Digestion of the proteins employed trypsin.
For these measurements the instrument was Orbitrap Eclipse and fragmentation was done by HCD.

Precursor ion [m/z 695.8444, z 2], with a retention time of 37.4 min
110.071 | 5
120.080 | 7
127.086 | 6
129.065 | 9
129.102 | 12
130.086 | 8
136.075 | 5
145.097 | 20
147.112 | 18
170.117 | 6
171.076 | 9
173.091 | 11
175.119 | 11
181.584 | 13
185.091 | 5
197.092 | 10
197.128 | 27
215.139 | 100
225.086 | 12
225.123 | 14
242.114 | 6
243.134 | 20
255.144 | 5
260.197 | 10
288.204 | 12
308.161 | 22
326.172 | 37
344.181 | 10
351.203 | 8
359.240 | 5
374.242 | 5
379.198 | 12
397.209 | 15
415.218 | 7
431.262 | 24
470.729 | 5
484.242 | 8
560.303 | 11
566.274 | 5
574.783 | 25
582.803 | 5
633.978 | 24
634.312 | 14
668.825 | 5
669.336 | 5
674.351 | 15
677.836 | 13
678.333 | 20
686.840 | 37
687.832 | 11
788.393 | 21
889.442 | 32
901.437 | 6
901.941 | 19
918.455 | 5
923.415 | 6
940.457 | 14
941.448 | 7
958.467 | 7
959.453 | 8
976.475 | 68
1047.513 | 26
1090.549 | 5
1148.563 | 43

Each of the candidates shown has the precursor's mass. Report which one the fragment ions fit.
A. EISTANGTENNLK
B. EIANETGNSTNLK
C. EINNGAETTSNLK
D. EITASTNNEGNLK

(D)
The matched b and y ions number 7 for A, 6 for B, 6 for C and 15 for D.

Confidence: near certain, 99%
Ion assignments:
147.112	y1
260.197	y2
374.242	y3
431.262	y4
560.303	y5
674.351	y6
788.393	y7
889.442	y8
976.475	y9
1047.513	y10
1148.563	y11
574.783	y11^2
243.134	b2
344.181	b3
415.218	b4
129.102	y1-18
130.086	y1-17
958.467	y9-18
959.453	y9-17
566.274	y11-17^2
225.123	b2-18
326.172	b3-18
397.209	b4-18
484.242	b5-18
215.139	a2
686.840	precursor-18^2
145.097	int. TA-28
173.091	int. TA